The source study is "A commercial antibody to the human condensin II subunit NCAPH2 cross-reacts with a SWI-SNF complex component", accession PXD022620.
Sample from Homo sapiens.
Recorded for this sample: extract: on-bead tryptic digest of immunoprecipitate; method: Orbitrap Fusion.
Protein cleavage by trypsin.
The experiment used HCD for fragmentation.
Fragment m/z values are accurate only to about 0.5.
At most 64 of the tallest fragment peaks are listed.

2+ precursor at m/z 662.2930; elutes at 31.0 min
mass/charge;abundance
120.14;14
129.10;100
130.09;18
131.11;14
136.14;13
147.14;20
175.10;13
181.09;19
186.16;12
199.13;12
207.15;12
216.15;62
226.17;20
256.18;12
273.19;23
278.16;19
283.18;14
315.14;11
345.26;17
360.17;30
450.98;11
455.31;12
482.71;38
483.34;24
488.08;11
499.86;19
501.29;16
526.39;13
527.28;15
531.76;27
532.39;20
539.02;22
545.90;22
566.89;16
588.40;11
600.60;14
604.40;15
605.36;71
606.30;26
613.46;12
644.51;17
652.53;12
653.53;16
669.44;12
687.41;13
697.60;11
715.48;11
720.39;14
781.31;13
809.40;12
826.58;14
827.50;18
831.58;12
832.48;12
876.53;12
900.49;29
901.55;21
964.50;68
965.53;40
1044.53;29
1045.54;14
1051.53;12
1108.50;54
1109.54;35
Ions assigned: y1 147.14 | y2 278.16 | y5 605.36 | y6 720.39 | y8 964.50 | y8++ 482.71 | y9 1051.53 | y9++ 526.39 | y10 1108.50 | b2 216.15 | b3 273.19 | b4 360.17 | b6 604.40 | y1-H2O 129.10 | b2-NH3 199.13 | b3-NH3 256.18 | precursor-H2O++ 653.53 | y5 isotope 606.30 | y8 isotope 965.53 | y10 isotope 1109.54
Peptide call: SQGSPM(+15.99)DPMVMK
P(correct): 98%
Modifications: oxidation on M6; Elemental formula: C53H90N14O19S3; Monoisotopic mass: 1322.5669 Da; Matched intensity: 50%; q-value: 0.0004; Protein match: AT-rich interactive domain-containing protein 1B (ARID1B, Q8NFD5); Precursor neutral mass: 1322.571 Da; Residues the ladder does not order: S1-Q2, P5-M6, P8-V10